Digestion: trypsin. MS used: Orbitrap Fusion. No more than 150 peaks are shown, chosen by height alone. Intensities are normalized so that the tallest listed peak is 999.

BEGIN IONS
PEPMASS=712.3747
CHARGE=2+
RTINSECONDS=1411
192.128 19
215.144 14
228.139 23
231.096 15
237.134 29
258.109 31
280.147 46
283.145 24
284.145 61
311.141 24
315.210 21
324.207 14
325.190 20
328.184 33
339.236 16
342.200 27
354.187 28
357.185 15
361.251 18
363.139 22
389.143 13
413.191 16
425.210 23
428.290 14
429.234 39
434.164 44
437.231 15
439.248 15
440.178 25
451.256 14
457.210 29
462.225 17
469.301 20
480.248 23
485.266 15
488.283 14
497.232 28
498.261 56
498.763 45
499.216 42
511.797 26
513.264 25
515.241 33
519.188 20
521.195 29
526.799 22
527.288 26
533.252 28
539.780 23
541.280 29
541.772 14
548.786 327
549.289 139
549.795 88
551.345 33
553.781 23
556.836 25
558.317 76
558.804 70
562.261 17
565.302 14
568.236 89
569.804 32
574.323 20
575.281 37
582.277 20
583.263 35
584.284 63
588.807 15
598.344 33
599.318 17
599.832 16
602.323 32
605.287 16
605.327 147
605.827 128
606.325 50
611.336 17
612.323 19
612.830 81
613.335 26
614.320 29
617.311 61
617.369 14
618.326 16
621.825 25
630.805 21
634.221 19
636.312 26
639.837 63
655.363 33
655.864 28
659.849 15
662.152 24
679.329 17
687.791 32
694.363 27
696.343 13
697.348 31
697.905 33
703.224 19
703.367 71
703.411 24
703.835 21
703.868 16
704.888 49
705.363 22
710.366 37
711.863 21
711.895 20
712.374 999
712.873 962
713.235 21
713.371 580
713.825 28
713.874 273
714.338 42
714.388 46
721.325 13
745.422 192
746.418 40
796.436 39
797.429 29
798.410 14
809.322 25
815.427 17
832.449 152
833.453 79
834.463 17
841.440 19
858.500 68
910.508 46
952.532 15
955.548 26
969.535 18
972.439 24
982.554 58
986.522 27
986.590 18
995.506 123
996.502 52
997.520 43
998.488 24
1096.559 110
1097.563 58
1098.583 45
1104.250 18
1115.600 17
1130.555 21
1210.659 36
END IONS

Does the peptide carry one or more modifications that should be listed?
Nope.

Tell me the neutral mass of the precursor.
(m/z − 1.00728) × 2 = 1422.735 Da.

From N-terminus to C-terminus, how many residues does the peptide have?
Length: 12 residues.

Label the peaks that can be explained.
  488.283 y4
  617.311 y5
  745.422 y6
  832.449 y7
  995.506 y8
  498.261 y8^2
  1096.559 y9
  548.786 y9^2
  605.327 y10^2
  328.184 b3
  429.234 b4
  679.329 b6
  533.252 b9^2
  599.318 y5-H2O
  815.427 y7-NH3
  539.780 y9-H2O^2
  703.367 precursor-H2O^2
  712.374 precursor^2
  498.763 y8^2 M+1
  549.289 y9^2 M+1
  549.795 y9^2 M+2
  605.827 y10^2 M+1
  606.325 y10^2 M+2
  703.868 precursor-H2O^2 M+1
  712.873 precursor^2 M+1
  713.371 precursor^2 M+2
  713.874 precursor^2 M+3
  833.453 y7 M+1
  834.463 y7 M+2
  996.502 y8 M+1
  1097.563 y9 M+1

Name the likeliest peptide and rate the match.
1. DVITYSKEEALR | 0.99
Likely co-fragmented peptide: FYEQLLENNKK, 2+, precursor 713.37. Ions: b3 440.178, b4 568.236, y7 858.500, y9 1115.600